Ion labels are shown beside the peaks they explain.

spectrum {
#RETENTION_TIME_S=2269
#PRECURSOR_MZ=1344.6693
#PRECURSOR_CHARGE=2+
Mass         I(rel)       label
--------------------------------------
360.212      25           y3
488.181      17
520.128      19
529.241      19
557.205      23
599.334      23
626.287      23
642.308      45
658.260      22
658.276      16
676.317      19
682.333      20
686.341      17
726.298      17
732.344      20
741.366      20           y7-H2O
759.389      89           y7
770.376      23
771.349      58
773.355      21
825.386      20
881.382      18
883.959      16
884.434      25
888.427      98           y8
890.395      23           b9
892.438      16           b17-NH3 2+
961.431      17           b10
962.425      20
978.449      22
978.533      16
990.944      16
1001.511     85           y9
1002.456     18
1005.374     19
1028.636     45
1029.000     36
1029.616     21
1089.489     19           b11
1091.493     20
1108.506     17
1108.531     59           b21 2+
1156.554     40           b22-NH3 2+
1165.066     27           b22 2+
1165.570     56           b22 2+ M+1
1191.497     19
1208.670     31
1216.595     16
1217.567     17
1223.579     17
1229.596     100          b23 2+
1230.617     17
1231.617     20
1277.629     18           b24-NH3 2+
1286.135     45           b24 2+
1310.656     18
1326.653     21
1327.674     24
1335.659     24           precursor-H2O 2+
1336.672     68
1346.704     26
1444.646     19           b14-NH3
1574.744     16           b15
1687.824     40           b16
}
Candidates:
* TGVAC[+57.0215]SVSQAQKDELILEGNDIELV (90%)
Modifications: carbamidomethylation on C5; Molecular formula: C113H190N30O43S; Calculated mass: 2687.3324 Da; Intensity explained: 45%; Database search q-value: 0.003; Neutral mass: 2687.324 Da; Stretches of unproven order: T1-Q9, K12-L15, G19-D21

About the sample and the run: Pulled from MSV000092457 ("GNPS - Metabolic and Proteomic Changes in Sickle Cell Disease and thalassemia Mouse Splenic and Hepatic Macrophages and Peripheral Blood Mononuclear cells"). Taxonomy: Mus musculus. Recorded for this sample: material: spleen macrophages; health: beta-thalassemia; genotype: Hbbth3/+ (heterozygous beta1/beta2 globin deletion). Enzyme used for proteolysis: trypsin. The measurements were made on timsTOF Pro 2.